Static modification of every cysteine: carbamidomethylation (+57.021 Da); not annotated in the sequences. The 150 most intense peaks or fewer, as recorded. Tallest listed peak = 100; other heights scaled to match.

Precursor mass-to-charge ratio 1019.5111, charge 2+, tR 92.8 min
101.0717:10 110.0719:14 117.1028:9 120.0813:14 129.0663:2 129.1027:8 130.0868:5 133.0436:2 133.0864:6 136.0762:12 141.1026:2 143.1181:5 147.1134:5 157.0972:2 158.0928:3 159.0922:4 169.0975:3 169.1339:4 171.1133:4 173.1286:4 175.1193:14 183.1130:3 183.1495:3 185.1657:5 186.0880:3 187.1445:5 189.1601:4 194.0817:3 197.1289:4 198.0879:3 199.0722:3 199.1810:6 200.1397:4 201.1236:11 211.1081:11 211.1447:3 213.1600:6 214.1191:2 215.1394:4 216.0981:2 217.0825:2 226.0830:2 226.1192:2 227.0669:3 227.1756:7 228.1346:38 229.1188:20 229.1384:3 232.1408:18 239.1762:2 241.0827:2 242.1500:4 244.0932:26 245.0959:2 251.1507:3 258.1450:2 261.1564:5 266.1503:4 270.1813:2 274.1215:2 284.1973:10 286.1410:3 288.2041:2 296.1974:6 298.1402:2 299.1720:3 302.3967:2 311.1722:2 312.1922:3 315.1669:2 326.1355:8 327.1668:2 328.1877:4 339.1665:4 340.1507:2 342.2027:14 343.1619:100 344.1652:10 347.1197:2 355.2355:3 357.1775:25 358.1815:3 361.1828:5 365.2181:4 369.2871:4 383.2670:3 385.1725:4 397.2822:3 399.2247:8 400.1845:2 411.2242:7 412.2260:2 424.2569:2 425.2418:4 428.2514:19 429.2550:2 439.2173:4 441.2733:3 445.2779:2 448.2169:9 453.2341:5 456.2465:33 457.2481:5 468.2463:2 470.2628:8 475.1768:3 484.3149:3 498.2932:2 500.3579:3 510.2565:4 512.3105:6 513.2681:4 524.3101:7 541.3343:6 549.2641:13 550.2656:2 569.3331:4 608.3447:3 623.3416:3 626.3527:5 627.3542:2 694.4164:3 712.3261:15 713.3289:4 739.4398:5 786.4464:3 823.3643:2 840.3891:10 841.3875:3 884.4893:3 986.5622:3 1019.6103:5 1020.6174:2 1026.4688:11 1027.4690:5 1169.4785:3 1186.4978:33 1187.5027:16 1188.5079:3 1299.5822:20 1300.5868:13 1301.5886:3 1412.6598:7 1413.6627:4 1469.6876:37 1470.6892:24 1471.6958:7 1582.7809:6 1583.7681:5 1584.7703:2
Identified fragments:
175.1193,y1 +R
232.1408,y2 +G
361.1828,y3 +E
448.2169,y4 +S
549.2641,y5 +T
712.3261,y6 +Y
840.3891,y7 +Q
1026.4688,y8 +W
1186.4978,y9 +C
1299.5822,y10 +I
1412.6598,y11 +L
1469.6876,y12 +G
1582.7809,y13 +I
228.1346,b2 +VQ
343.1619,b3 +D
456.2465,b4 +L
569.3331,b5 +I
626.3527,b6 +G
739.4398,b7 +L
158.0928,y1-NH3
823.3643,y7-NH3
1169.4785,y9-NH3
211.1081,b2-NH3
326.1355,b3-NH3
439.2173,b4-NH3
608.3447,b6-H2O
200.1397,a2
315.1669,a3
428.2514,a4
541.3343,a5
143.1181,int. IG-CO
171.1133,int. IG
199.0722,int. SE-H2O
199.1810,int. LI-CO
201.1236,int. DL-CO
216.0981,int. QD-CO
217.0825,int. SE
227.1756,int. LI
229.1188,int. DL
244.0932,int. QD
274.1215,int. IC
284.1973,int. LIG
342.2027,int. DLI
347.1197,int. CW
357.1775,int. QDL
397.2822,int. LIGL
399.2247,int. DLIG
470.2628,int. QDLI
475.1768,int. CWQ
101.0717,imm. Q
133.0436,imm. C(cam)
136.0762,imm. Y
159.0922,imm. W
229.1384,b2 M+1
245.0959,int. QD M+1
344.1652,b3 M+1
358.1815,int. QDL M+1
429.2550,a4 M+1
457.2481,b4 M+1
550.2656,y5 M+1
627.3542,b6 M+1
713.3289,y6 M+1
841.3875,y7 M+1
1027.4690,y8 M+1
1187.5027,y9 M+1
1188.5079,y9 M+2
1300.5868,y10 M+1
1301.5886,y10 M+2
1413.6627,y11 M+1
1470.6892,y12 M+1
1471.6958,y12 M+2
Putative peptide: VQDLIGLICWQYTSEGR
How sure: near certain
Modifications: only the fixed ones
Theoretical neutral mass: 2036.9990 Da
Mass error: +4.3 ppm
Bond coverage: 15 of 16
Taxon: Homo sapiens
Observed mass: 2037.008 Da

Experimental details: Origin (species): Homo sapiens. Recorded for this sample: strain: U2OS; material: cells; treatment: MG132 (proteasome inhibitor); dose: 10 µM; time: 4 h; medium: DMEM with 10% fetal bovine serum; extract: diGly (K-ε-GG) antibody enrichment; fraction: pool P2. Protease for the digest: trypsin. Fragmentation: HCD; instrument: Q Exactive.